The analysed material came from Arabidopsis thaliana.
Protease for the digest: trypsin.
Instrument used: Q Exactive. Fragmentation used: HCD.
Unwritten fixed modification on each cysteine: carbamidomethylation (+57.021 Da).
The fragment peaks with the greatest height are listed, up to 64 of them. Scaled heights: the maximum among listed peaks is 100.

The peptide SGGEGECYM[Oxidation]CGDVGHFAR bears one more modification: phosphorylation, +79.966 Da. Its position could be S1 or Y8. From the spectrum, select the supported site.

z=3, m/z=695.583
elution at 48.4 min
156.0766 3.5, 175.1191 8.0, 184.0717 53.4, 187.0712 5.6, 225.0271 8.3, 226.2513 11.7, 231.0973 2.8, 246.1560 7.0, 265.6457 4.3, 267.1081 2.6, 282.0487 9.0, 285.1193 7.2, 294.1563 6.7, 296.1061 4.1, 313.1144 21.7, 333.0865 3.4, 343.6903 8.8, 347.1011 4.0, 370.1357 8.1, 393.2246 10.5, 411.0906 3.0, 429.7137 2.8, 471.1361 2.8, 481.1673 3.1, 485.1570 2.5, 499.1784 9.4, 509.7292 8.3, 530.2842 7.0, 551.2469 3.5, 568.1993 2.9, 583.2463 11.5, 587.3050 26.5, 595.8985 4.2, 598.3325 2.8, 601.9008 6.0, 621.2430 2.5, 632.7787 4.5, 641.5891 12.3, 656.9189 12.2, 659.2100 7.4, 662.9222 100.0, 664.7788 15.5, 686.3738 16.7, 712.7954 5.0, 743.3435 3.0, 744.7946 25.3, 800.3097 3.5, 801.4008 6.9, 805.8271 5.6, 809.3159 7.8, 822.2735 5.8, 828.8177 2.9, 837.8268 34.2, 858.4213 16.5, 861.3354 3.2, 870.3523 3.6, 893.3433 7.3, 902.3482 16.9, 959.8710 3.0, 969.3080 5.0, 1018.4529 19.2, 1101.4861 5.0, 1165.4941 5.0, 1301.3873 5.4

y12++ at 744.7946, y14++ at 837.8268 and y15++ at 902.3482 can be explained by S1 but not by Y8. The site is S1, and the peptide is written S[Phospho]GGEGECYM[Oxidation]CGDVGHFAR.

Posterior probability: 0.99
Peak identities: y1+ at 175.1191; b3-H3PO4+ at 184.0717; int. GE at 187.0712; b2+ at 225.0271; y2+ at 246.1560; y4++ at 265.6457; b3+ at 282.0487; y5++ at 294.1563; b4-H3PO4+ at 313.1144; int. CGD at 333.0865; y6++ at 343.6903; int. GEC at 347.1011; b5-H3PO4+ at 370.1357; y3+ at 393.2246; b4+ at 411.0906; y8++ at 429.7137; int. CYM[Oxidation] at 471.1361; b6-H3PO4+ at 499.1784; y9++ at 509.7292; y4+ at 530.2842; y10-CH4SO++ at 551.2469; y10++ at 583.2463; y5+ at 587.3050; y15+++ at 601.9008; y11-CH4SO++ at 632.7787; b7-H3PO4+ at 659.2100; precursor-H3PO4+++ at 662.9222; y11++ at 664.7788; y6+ at 686.3738; y12-CH4SO++ at 712.7954; y12++ at 744.7946; y13-H2O++ at 800.3097; y7+ at 801.4008; y14-CH4SO++ at 805.8271; y13++ at 809.3159; b8-H3PO4+ at 822.2735; y14-H2O++ at 828.8177; y14++ at 837.8268; y8+ at 858.4213; y15-CH4SO++ at 870.3523; y15-H2O++ at 893.3433; y15++ at 902.3482; b9-H3PO4+ at 969.3080; y9+ at 1018.4529; y10-CH4SO+ at 1101.4861; y10+ at 1165.4941; b12-H3PO4+ at 1301.3873